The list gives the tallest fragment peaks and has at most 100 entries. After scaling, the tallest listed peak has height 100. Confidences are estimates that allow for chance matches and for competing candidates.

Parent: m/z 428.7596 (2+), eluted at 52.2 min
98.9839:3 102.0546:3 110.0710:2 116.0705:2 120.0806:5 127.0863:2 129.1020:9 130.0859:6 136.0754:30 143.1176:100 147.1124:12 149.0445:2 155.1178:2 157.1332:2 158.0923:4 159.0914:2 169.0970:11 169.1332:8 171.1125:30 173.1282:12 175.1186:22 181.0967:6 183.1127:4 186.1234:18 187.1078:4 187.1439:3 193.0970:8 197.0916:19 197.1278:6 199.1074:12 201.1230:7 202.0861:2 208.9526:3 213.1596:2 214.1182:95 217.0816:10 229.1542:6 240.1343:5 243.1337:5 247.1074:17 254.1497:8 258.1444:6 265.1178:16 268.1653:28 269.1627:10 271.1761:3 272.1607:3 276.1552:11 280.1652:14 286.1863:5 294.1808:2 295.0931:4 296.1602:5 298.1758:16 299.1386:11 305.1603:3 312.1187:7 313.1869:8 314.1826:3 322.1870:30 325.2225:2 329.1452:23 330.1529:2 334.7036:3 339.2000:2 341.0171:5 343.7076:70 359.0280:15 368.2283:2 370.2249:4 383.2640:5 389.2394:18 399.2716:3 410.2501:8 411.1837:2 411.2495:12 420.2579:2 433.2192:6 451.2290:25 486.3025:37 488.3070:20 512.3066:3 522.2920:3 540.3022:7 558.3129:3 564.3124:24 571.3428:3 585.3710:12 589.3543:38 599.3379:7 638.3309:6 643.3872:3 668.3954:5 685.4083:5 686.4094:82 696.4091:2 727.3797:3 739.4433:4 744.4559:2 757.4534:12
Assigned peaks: 147.1124 -> y1 +K, 276.1552 -> y2 +E, 389.2394 -> y3 +L, 488.3070 -> y4 +V, 589.3543 -> y5 +T, 686.4094 -> y6 +P, 343.7076 -> y6^2, 171.1125 -> b2 +GL, 268.1653 -> b3 +P, 129.1020 -> y1-H2O, 130.0859 -> y1-NH3, 258.1444 -> y2-H2O, 571.3428 -> y5-H2O, 668.3954 -> y6-H2O, 334.7036 -> y6-H2O^2, 143.1176 -> a2, 280.1652 -> int PTV-H2O, 298.1758 -> int PTV, 540.3022 -> int PTVLE, 102.0546 -> imm E
Potential peptides:
  GLPTVLEK (0.99)
Molecular formula: C39H69N9O12
Mass error: -2.2 ppm
Explained intensity: 40%
Protein: Peroxisomal bifunctional enzyme (EHHADH, Q08426)
Position in protein: 671-678
Organism: Homo sapiens
Peptide ends: one end was not made by the enzyme

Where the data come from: The sample was prepared from Homo sapiens. Sample details: material: retinal pigment epithelium, organelle-enriched fraction; clinical group: early AMD (Minnesota Grading System stage 2). The proteins underwent trypsin digestion. The data come from Orbitrap Fusion Lumos.